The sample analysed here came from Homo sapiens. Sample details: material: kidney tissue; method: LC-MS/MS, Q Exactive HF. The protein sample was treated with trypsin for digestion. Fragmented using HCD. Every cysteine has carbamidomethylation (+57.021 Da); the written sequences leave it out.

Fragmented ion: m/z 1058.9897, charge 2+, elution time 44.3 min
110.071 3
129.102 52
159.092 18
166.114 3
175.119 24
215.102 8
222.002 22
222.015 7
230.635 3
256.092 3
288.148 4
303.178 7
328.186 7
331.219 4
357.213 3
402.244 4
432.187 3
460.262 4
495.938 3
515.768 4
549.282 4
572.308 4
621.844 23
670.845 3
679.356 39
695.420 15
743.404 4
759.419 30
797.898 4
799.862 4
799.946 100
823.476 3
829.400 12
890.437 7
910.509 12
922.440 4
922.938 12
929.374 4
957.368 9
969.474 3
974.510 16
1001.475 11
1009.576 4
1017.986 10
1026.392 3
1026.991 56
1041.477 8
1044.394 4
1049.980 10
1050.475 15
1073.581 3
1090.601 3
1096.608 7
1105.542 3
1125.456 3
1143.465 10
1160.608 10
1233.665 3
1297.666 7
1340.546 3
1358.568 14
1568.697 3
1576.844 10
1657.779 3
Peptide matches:
#1 DSAWGTSDHSVSQPIM(+15.99)VQR, probability 0.99
Mods: oxidation on M16
Molecular formula: C88H137N27O32S
Monoisotopic mass: 2115.9644 Da
Precursor mass error: +0.2 ppm
Species: Homo sapiens
Neutral mass: 2115.965 Da
Stretches of unproven order: S2-A3, G5-D8, S12-Q13, P14-I15
Matched peaks: {"1026.991": "parent-CH4SO++", "759.419": "y6+", "175.119": "y1+", "159.092": "imm(W)", "974.510": "y8+", "695.420": "y6-CH4SO+", "1050.475": "parent-NH3++", "1358.568": "b13+", "910.509": "y8-CH4SO+", "829.400": "y15++", "1001.475": "y18++", "1143.465": "b11+", "1160.608": "y10+", "1049.980": "parent-H2O++", "957.368": "b9+", "1297.666": "y11+", "1096.608": "y10-CH4SO+", "890.437": "y16-CH4SO++", "303.178": "y2+", "1044.394": "b10+", "402.244": "y3+", "922.440": "y16++", "929.374": "a9+", "1009.576": "y9-CH4SO+", "549.282": "y4+", "256.092": "b3-H2O+", "1340.546": "b13-H2O+", "110.071": "imm(H)", "1073.581": "y9+", "1125.456": "b11-H2O+", "969.474": "y18-CH4SO++", "432.187": "internal-WGTS", "1026.392": "b10-H2O+", "823.476": "y7-CH4SO+", "1568.697": "b15+", "1233.665": "y11-CH4SO+", "1657.779": "y15+"}